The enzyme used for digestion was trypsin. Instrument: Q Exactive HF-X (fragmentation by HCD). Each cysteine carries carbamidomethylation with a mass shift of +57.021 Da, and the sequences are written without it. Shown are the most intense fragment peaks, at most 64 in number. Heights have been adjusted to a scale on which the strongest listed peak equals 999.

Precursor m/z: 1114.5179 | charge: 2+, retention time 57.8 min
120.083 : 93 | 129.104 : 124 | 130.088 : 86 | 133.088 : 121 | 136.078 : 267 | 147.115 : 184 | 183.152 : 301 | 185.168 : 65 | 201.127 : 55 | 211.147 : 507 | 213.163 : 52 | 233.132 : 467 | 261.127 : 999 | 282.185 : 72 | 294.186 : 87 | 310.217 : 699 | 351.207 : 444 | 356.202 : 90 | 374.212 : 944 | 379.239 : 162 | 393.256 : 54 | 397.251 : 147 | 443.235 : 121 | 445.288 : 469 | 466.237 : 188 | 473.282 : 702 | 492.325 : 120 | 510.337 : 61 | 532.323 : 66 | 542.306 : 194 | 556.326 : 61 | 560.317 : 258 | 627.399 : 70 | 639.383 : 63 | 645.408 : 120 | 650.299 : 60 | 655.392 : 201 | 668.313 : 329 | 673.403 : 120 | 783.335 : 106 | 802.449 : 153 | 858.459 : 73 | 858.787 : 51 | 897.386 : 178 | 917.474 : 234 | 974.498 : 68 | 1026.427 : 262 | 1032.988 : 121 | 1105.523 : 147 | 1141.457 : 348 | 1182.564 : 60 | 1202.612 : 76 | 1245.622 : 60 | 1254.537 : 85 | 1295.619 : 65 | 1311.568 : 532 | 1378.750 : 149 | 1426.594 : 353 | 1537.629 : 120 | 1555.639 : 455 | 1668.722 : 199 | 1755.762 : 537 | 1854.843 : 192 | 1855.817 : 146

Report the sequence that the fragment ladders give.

Converting the precursor at m/z 1114.5179 (2+) to neutral mass gives 2227.021 Da.

From a start of water plus a proton (19.018), the y ions read from the C-terminal end:
y1 147.115: +128.097 = K
y2 294.186: +147.071 = F
y3 351.207: +57.021 = G
y4 466.237: +115.030 = D
y 668.313: +202.076 = perhaps A + M, or D + S, or T + T (order unknown)
y 783.335: +115.022 = D
y 897.386: +114.051 = N
y 1026.427: +129.041 = E
y 1141.457: +115.030 = D
y 1254.537: +113.080 = L/I
y 1311.568: +57.031 = G
y 1426.594: +115.026 = D
y 1555.639: +129.045 = E
y 1668.722: +113.083 = L/I
y 1755.762: +87.040 = S
y 1854.843: +99.081 = V
The last y ion falls 373.19 short of MH+, which corresponds to a gap, not read here

b ions in order from the N-terminus, measured from a proton (1.007):
b2 261.127: +260.120 = perhaps L/I + M(+15.99), or P + Y (order unknown)
b3 374.212: +113.085 = L/I
b4 473.282: +99.070 = V
b5 560.317: +87.035 = S
b6 673.403: +113.086 = L/I
b7 802.449: +129.046 = E
b8 917.474: +115.025 = D
b9 974.498: +57.024 = G
b11 1202.612: +228.114 = perhaps D + L/I, or E + V (order unknown)

Combined: <gap 260.120>LVSLEDGLDEND<gap 202.076>DGFK. These steps give only the mass of each gap. Mass does not tell L from I, so L stands for either.

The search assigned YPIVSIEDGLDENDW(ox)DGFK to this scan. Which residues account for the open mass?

260.120 Da is YP, whose residues add up to 260.116.
202.076 Da is W(ox), whose residues add up to 202.074.
Whole peptide: calculated 2226.996 Da, measured 2227.021.

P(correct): 90%
Marked peaks: 147.115 y1 | 294.186 y2 | 351.207 y3 | 466.237 y4 | 668.313 y5 | 783.335 y6 | 897.386 y7 | 1026.427 y8 | 1141.457 y9 | 1254.537 y10 | 1311.568 y11 | 1426.594 y12 | 1555.639 y13 | 1668.722 y14 | 1755.762 y15 | 1854.843 y16 | 1032.988 y18(2+) | 261.127 b2 | 374.212 b3 | 473.282 b4 | 560.317 b5 | 673.403 b6 | 802.449 b7 | 917.474 b8 | 974.498 b9 | 1202.612 b11 | 129.104 y1-H2O | 130.088 y1-NH3 | 650.299 y5-H2O | 1537.629 y13-H2O | 356.202 b3-H2O | 542.306 b5-H2O | 655.392 b6-H2O | 233.132 a2 | 445.288 a4 | 532.323 a5 | 645.408 a6 | 1105.523 prec-H2O(2+) | 183.152 internal PI-CO | 185.168 internal IV-CO | 201.127 internal SI | 211.147 internal PI | 213.163 internal IV | 310.217 internal PIV | 397.251 internal PIVS | 510.337 internal PIVSI | 639.383 internal PIVSIE | 120.083 immonium F | 136.078 immonium Y